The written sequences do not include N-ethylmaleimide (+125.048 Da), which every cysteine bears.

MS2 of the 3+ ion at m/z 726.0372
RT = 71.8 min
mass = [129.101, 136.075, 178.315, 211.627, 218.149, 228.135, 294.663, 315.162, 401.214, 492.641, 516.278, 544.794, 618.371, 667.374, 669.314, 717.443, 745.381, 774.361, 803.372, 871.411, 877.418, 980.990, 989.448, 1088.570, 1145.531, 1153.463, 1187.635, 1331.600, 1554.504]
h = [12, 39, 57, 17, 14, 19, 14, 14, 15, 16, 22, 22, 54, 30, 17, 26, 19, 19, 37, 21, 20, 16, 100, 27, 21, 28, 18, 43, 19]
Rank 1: RAPPPVVQGEGVWCALESR (90%)
Explained intensity: 52%
Backbone bonds with an ion: 8 of 18
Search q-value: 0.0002
Residues the ladder does not order: R1-P4, P5-V6, G9-E10, C14-R19
Fragment annotation:
211.63 b4 2+
228.14 int(VQ)
516.28 b10 2+
544.79 b11 2+
618.37 b6
717.44 b7
803.37 y6
989.45 y7
1088.57 b11
1145.53 y9
1187.64 b12
1331.60 y11

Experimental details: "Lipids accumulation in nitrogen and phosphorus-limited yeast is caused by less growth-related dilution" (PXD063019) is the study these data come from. Species listed for the study: Yarrowia lipolytica and Rhodotorula toruloides. Sample conditions: strain: IFO0880; material: cells; method: label-free data-dependent acquisition, Orbitrap Fusion Lumos. Proteolytic enzyme: trypsin. The data were collected using HCD fragmentation.